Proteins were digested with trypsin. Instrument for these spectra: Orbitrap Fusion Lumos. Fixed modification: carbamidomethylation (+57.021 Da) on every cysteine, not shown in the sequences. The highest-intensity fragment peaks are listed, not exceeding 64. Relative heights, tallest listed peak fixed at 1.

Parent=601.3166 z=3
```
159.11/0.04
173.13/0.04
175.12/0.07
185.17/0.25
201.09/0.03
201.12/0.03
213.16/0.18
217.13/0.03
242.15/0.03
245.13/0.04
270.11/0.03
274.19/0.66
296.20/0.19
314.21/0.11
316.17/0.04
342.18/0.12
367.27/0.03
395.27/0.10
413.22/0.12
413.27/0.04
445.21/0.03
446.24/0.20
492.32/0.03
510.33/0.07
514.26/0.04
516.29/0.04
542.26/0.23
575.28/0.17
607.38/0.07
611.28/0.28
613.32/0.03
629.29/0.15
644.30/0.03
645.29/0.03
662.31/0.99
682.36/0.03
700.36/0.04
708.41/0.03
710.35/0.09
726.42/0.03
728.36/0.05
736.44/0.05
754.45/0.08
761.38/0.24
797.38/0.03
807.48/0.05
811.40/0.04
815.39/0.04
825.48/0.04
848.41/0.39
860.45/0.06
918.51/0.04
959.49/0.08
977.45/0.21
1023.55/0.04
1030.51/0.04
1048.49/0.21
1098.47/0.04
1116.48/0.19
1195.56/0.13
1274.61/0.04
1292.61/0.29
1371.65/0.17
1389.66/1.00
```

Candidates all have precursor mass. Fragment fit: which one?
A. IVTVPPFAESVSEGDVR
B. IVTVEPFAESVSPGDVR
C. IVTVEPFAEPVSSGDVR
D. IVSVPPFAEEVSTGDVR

The answer is A, IVTVPPFAESVSEGDVR.

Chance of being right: 99%
What each peak is:
173.13  VT-CO internal
175.12  y1
185.17  a2
201.09  AE internal
201.12  VT internal
213.16  b2
217.13  PF-CO internal
245.13  PF internal
274.19  y2
296.20  b3-H2O
314.21  b3
316.17  PFA internal
342.18  PPF internal
395.27  b4-H2O
413.22  PPFA internal
413.27  b4
445.21  PFAE internal
446.24  y4
492.32  b5-H2O
510.33  b5
542.26  PPFAE internal
575.28  y5
607.38  b6
629.29  PPFAES internal
644.30  y6-H2O
645.29  y6-NH3
662.31  y6
736.44  b7-H2O
754.45  b7
761.38  y7
807.48  b8-H2O
825.48  b8
848.41  y8
977.45  y9
1023.55  b10-H2O
1048.49  y10
1195.56  y11
1274.61  y12-H2O
1292.61  y12
1371.65  y13-H2O
1389.66  y13